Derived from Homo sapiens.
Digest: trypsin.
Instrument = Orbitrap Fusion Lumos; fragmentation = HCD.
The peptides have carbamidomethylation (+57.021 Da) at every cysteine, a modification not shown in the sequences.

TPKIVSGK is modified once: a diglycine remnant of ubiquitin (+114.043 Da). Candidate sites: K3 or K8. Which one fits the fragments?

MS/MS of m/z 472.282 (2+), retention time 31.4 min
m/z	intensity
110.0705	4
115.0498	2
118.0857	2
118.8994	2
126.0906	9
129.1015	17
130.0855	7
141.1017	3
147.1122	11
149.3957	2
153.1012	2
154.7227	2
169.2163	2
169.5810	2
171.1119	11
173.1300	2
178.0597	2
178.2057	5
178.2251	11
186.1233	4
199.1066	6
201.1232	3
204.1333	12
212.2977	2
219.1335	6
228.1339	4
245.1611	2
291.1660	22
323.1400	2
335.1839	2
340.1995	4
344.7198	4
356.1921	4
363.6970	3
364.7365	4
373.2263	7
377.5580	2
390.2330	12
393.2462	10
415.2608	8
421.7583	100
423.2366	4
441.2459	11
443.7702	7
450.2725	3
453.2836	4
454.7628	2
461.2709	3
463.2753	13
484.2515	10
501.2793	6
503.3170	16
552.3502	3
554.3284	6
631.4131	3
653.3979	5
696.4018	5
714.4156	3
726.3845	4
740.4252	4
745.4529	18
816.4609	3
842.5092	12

The site is K3, and the peptide is written TPK(+114.04)IVSGK. What is seen for y2 at 204.1333, y3 at 291.1660 and y5 at 503.3170 fits K3 and does not fit K8.

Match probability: 99%
Identified fragments: y1-H2O at 129.1015, y1-NH3 at 130.0855, y1 at 147.1122, a2 at 171.1119, y2-H2O at 186.1233, b2 at 199.1066, y2 at 204.1333, y3 at 291.1660, internal PK(+114.04) at 340.1995, y6^2 at 373.2263, y4 at 390.2330, y7^2 at 421.7583, b3-H2O at 423.2366, b3 at 441.2459, internal PK(+114.04)I at 453.2836, precursor-H2O^2 at 463.2753, y5 at 503.3170, internal PK(+114.04)IV at 552.3502, b4 at 554.3284, b5 at 653.3979, internal PK(+114.04)IVSG at 696.4018, b6 at 740.4252, y6 at 745.4529, y7 at 842.5092